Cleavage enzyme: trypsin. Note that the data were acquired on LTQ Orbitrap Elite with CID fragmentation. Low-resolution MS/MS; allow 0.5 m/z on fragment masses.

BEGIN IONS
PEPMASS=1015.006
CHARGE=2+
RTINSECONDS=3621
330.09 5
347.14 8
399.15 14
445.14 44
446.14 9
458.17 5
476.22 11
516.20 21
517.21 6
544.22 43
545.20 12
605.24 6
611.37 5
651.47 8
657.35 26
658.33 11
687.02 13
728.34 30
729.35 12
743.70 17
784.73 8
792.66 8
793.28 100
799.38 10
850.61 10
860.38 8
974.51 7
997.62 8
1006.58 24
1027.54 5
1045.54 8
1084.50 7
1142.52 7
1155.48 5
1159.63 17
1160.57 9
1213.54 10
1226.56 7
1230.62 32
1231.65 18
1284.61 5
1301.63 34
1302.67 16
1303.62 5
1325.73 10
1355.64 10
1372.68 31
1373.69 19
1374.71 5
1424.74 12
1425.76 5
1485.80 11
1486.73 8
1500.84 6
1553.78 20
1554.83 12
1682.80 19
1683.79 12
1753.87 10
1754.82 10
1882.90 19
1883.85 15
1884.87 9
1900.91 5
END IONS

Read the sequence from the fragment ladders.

For the precursor at m/z 1015.006 in charge state 2+, the neutral mass is 2027.997 Da.

y ladder as read from the C-terminus, with water plus a proton (19.018) as the base:
y(n) 347.14: +328.12 = a gap (residues unknown)
y(n) 476.22: +129.08 = E
y(n) 605.24: +129.02 = E
y(n) 860.38: +255.14 = maybe R + V; order not shown
y(n) 974.51: +114.13 = N
y(n) 1045.54: +71.03 = A
y(n) 1159.63: +114.09 = N
y(n) 1230.62: +70.99 = A
y(n) 1301.63: +71.01 = A
y(n) 1372.68: +71.05 = A
y(n) 1485.80: +113.12 = L/I
Mass difference, last y ion to MH+: 543.20 = a gap (residues unknown)

b ladder (N-terminus first), start = proton (1.007):
b(n) 445.14: +444.13 = a gap (residues unknown)
b(n) 544.22: +99.08 = V
b(n) 657.35: +113.13 = L/I
b(n) 728.34: +70.99 = A
b(n) 799.38: +71.04 = A
b(n) 1325.73: +526.35 = a gap (residues unknown)
b(n) 1424.74: +99.01 = V
b(n) 1553.78: +129.04 = E
b(n) 1682.80: +129.02 = E
b(n) 1753.87: +71.07 = A
b(n) 1882.90: +129.03 = E
How far from the last b ion to MH+ minus water? 128.09 = K/Q

Joining the ladders at b 1325.73 and y 860.38: 156.10 = R

Sequence with mass gaps: [444.13]VLAAANANRVEEAE(K/Q). Mass does not tell L from I, so L stands for either.

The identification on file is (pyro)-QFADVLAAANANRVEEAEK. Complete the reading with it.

The gap of 444.13 is (pyro)-QFAD, calculated 444.164.
Peptide mass: 2027.991 Da (calculated).

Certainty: very high
Fragment annotation:
347.14,y3
445.14,b4
446.14,b4 iso1
458.17,y4-H2O
476.22,y4
516.20,a5
544.22,b5
545.20,b5 iso1
605.24,y5
651.47,y12^2
657.35,b6
658.33,b6 iso1
687.02,y13^2
728.34,b7
729.35,b7 iso1
743.70,y14^2
793.28,y15^2
799.38,b8
850.61,y16^2
860.38,y7
974.51,y8
1045.54,y9
1142.52,y10-NH3
1159.63,y10
1160.57,y10 iso1
1213.54,y11-NH3
1230.62,y11
1231.65,y11 iso1
1284.61,y12-NH3
1301.63,y12
1302.67,y12 iso1
1325.73,b13
1355.64,y13-NH3
1372.68,y13
1373.69,y13 iso1
1424.74,b14
1425.76,b14 iso1
1485.80,y14
1486.73,y14 iso1
1553.78,b15
1554.83,b15 iso1
1682.80,b16
1683.79,b16 iso1
1753.87,b17
1754.82,b17 iso1
1882.90,b18
1883.85,b18 iso1
1900.91,y18-NH3